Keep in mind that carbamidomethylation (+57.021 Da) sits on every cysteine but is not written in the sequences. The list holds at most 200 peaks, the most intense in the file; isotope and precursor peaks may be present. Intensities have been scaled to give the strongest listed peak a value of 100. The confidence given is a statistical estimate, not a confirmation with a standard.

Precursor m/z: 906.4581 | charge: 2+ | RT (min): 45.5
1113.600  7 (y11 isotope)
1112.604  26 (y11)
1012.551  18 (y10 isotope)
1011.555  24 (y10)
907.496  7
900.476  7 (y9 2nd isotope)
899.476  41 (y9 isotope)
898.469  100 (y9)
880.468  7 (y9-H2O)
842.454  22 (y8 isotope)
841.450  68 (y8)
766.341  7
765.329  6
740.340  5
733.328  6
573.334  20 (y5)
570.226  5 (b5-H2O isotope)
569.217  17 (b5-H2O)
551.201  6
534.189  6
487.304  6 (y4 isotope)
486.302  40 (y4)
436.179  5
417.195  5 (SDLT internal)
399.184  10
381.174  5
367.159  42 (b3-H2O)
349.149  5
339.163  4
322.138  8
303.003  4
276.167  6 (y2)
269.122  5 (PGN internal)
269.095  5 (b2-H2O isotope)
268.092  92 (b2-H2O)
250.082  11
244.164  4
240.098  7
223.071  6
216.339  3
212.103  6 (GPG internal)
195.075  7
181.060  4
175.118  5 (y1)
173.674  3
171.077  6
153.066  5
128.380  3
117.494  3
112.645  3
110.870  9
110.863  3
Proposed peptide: [Acetyl]-ENVSDLTLGPGNSPITR
Certainty: very strong
Chemical formula: C76H126N22O29; Mass error: -2.5 ppm; Share of listed intensity explained: 78%; Backbone bonds with an ion: 8 of 16; Protein match: AMMECR1-like protein (AMMECR1L, Q6DCA0); Protein positions: 62-78; Protein's organism: Homo sapiens; Observed mass: 1810.902 Da; Stretches of unproven order: E1-L6, P10-N12, P14-I15

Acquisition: The biological source of the sample is Homo sapiens. Enzyme used for proteolysis: trypsin. How were the ions fragmented? By HCD.